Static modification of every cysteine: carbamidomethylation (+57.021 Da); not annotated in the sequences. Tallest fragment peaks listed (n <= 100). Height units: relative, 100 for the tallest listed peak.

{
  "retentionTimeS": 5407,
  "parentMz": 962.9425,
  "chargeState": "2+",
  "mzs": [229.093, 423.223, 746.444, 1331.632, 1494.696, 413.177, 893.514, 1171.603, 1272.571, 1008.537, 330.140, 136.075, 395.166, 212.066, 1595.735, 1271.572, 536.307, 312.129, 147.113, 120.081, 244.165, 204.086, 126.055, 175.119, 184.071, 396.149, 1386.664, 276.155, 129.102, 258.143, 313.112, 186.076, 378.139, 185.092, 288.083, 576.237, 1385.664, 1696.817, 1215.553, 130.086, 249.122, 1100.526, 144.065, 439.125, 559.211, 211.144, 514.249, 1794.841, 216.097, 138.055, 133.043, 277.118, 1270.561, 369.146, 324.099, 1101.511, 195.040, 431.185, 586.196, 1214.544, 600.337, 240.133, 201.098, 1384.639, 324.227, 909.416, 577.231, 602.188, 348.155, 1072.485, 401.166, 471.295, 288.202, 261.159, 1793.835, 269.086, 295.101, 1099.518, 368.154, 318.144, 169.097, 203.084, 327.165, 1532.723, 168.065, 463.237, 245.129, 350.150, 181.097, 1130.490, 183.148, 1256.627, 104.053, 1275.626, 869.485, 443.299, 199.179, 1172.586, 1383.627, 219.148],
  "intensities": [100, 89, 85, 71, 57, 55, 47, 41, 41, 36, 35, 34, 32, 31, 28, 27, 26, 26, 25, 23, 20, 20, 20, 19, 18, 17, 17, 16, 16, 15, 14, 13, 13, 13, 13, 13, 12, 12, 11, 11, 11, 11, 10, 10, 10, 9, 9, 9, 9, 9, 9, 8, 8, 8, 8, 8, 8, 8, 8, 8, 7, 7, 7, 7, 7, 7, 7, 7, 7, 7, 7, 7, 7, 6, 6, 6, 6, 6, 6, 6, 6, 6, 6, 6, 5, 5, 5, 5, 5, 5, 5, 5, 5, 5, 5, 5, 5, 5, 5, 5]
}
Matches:
- NNTTYCYDFPLIFEK - 0.99
PTMs: only the fixed ones
Monoisotopic mass: 1923.8713 Da
Share of listed intensity explained: 63%
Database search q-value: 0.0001
Source protein: Uncharacterized protein (AXG93_399s1250, A0A176WL04)
Protein positions: 1493-1507
Taxon: Marchantia polymorpha
Neutral mass: 1923.870 Da
Labelled peaks:
229.093 → b2+
423.223 → y3+
746.444 → y6+
1331.632 → y10+
1494.696 → y11+
413.177 → b4-H2O+
893.514 → y7+
1171.603 → y9+
1008.537 → y8+
330.140 → b3+
136.075 → imm. Y
212.066 → b2-NH3+
1595.735 → y12+
536.307 → y4+
312.129 → b3-H2O+
147.113 → y1+
120.081 → imm. F
276.155 → y2+
129.102 → y1-H2O+
258.143 → y2-H2O+
313.112 → b3-NH3+
576.237 → b5-H2O+
130.086 → y1-NH3+
249.122 → int. FE-CO
439.125 → int. CYD
211.144 → int. PL
216.097 → int. NT
133.043 → imm. C(cam)
277.118 → int. FE
324.099 → int. YC
431.185 → b4+
586.196 → int. CYDF
600.337 → int. PLIFE
201.098 → a2+
324.227 → int. PLI
602.188 → int. YCYD
471.295 → int. FPLI
261.159 → int. IF
245.129 → int. FP
183.148 → int. PL-CO

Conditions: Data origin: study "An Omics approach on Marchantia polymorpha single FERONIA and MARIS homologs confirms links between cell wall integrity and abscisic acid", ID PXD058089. Material from Marchantia polymorpha was analysed. Enzyme used for proteolysis: trypsin. Fragmentation by HCD; spectra measured on Q Exactive Plus.